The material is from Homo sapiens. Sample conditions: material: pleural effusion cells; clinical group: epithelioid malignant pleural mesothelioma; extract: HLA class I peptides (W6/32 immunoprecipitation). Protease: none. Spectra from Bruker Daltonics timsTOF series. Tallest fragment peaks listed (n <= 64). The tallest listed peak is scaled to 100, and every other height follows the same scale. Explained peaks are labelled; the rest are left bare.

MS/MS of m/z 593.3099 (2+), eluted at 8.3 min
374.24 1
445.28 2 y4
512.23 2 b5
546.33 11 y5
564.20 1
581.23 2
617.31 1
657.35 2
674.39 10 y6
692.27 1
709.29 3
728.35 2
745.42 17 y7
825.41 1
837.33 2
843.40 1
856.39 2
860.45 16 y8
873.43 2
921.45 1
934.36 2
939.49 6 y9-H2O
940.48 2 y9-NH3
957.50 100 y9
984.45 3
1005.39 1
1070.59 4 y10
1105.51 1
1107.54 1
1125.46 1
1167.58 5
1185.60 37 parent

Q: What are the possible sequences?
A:
1. DLPDAQTAAKR | near certain